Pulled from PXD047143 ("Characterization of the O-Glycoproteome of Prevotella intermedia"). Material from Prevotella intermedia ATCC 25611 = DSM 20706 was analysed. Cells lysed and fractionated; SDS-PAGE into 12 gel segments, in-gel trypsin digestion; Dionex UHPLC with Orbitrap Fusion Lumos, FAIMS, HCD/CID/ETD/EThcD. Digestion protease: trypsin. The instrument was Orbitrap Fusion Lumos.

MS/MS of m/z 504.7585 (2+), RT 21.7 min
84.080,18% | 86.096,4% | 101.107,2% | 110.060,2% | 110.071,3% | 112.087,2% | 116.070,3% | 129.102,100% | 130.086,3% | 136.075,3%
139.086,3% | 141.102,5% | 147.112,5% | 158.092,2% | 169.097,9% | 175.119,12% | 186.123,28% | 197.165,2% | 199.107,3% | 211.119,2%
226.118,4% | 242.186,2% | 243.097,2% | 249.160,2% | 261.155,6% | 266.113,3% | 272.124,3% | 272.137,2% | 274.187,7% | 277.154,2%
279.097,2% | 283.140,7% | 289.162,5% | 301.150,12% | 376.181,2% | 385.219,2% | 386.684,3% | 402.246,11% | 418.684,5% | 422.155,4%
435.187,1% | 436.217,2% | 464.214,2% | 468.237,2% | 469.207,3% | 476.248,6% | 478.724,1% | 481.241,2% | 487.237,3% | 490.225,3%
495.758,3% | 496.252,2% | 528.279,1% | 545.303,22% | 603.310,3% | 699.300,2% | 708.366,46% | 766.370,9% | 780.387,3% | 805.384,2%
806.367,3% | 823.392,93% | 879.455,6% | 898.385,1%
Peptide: GKDYE[+14.0157]LNR
Estimated probability: 0.90
Monoisotopic mass: 1007.5036 Da; Intensity explained: 59%; Bond coverage: 7 of 7; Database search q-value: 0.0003; Precursor neutral mass: 1007.502 Da; Order not shown by the fragments: none
Peak identities:
  84.08 immonium K-NH3
  86.10 immonium L/I
  101.11 immonium K
  112.09 immonium R-NH3
  136.08 immonium Y
  158.09 y1-NH3
  169.10 b2-NH3
  175.12 y1
  186.12 b2
  272.14 y2-NH3
  279.10 internal DY
  283.14 b3-H2O
  289.16 y2
  301.15 b3
  385.22 y3-NH3
  402.25 y3
  422.16 internal DYE[+14.0157]
  436.22 a4
  464.21 b4
  476.25 y7^2
  495.76 parent-H2O^2
  528.28 y4-NH3
  545.30 y4
  708.37 y5
  805.38 y6-H2O
  806.37 y6-NH3
  823.39 y6